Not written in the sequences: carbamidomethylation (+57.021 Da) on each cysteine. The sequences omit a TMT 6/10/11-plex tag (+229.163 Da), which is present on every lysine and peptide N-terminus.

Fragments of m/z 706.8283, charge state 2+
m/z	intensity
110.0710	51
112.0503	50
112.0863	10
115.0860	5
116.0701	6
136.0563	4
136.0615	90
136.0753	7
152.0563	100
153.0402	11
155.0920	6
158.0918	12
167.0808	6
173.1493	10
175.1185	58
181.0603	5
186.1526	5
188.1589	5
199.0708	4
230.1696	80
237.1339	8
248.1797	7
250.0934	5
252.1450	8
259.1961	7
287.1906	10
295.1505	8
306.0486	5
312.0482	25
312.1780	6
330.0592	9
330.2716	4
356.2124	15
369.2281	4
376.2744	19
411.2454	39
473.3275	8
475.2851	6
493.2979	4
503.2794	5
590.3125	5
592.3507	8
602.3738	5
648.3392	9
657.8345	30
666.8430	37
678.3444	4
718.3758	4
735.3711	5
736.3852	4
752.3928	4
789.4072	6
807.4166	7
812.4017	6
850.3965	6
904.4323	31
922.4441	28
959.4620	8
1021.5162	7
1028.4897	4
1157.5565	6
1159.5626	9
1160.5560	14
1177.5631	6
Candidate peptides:
  GS(+79.97)FSQADVHR (very high, 99%)
Mods: phosphorylation on S2
Chemical formula: C54[13C]4H91N17[15N]O21P
Error: -2.0 ppm
Backbone bonds with an ion: 6 of 9
Species: Homo sapiens
Explained peaks: imm(H) at 110.0710 | imm(R-NH3) at 112.0863 | y_1-NH3 at 158.0918 | y_1 at 175.1185 | tag ion at 230.1696 | a_1 at 259.1961 | b_1 at 287.1906 | y_2-NH3 at 295.1505 | y_2 at 312.1780 | b_2-H3PO4 at 356.2124 | y_3 at 411.2454 | b_3-H3PO4 at 503.2794 | b_4-H3PO4 at 590.3125 | prec-H3PO4^2+ at 657.8345 | b_5-H3PO4 at 718.3758 | b_6-H3PO4 at 789.4072 | y_7 at 812.4017 | b_7-H3PO4 at 904.4323 | y_8 at 959.4620 | y_9-H3PO4 at 1028.4897

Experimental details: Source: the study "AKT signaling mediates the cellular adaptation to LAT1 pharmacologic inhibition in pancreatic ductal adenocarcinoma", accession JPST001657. Organism of origin: Homo sapiens. Cleaved with trypsin. Spectrometer: Q Exactive.